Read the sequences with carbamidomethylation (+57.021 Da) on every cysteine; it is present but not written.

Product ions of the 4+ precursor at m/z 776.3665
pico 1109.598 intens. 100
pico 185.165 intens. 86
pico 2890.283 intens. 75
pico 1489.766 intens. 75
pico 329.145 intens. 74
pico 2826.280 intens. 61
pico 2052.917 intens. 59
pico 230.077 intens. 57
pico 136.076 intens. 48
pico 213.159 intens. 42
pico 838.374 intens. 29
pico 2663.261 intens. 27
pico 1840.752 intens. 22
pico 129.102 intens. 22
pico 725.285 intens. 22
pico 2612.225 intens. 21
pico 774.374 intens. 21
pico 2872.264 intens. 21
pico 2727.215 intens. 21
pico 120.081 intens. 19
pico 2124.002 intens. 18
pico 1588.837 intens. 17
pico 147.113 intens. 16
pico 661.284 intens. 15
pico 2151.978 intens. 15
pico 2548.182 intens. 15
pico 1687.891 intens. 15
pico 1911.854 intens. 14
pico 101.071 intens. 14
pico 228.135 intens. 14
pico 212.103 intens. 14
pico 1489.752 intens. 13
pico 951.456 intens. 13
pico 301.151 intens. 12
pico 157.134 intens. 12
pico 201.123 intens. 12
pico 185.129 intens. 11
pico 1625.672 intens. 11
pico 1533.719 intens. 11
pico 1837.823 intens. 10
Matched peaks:
725.285: y6
838.374: y7 +L
951.456: y8 +I
2890.283: y25
213.159: b2 +VL
1837.823: b16
2052.917: b18 +TN
2151.978: b19 +V
2612.225: b23
2727.215: b24 +D
661.284: y6-CH4SO
774.374: y7-CH4SO
2548.182: y23-CH4SO
2826.280: y25-CH4SO
2872.264: y25-H2O
2663.261: b24-CH4SO
185.165: a2
2124.002: a19
101.071: Q immonium
136.076: Y immonium
Possible sequences:
* VLYDAEISQIHQSVTDTNVILSM(+15.99)DNSR, carrying a potassium ion in place of a proton (+37.956 Da) at an undetermined site, possible, 40%
* something unlisted, possible, 60%
Observed mass: 3101.437 Da

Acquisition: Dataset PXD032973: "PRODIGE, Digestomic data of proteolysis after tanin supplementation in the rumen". This one is from Medicago x varia. The study examines how tannin supplementation affects the fate of dietary alfalfa protein along the ruminant digestive tract, using a dynamic in vitro digester under controlled conditions. Peptides and proteins released during digestion were identified by high-resolution LC-MS/MS with label-free quantitation. Digested with trypsin.